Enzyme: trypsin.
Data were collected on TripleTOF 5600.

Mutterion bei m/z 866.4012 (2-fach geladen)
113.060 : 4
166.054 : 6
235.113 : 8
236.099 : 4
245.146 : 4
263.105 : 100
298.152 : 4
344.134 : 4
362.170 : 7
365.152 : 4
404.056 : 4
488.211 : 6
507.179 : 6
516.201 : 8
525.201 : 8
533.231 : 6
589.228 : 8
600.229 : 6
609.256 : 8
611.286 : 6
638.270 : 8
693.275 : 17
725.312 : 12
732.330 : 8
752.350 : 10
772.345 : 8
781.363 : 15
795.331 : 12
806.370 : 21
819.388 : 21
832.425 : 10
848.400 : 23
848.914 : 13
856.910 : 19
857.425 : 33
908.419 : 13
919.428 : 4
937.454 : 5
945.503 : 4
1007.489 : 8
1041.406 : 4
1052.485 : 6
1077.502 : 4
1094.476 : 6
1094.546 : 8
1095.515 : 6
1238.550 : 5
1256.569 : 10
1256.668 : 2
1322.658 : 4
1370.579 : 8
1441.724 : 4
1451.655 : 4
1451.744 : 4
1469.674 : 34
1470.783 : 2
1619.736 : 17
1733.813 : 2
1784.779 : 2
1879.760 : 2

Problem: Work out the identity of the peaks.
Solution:
166.054  y1
263.105  b2
362.170  y3
507.179  b4-H2O
525.201  b4
638.270  b5
725.312  b6
795.331  y7
806.370  b7-H2O
908.419  y8
937.454  b8
1007.489  y9
1052.485  b9
1077.502  y10-NH3
1238.550  b11-H2O
1256.569  b11
1451.655  b13-H2O
1469.674  b13

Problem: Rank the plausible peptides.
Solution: DFFDLSVIDGFNVPM[+15.9949] [high]

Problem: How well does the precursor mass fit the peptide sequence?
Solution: Against the calculated m/z of 866.4004, the error is +1.0 ppm.

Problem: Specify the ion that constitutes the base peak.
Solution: You are looking at b2 at m/z 263.105, which corresponds to the first 2 residues (DF), charge 1+.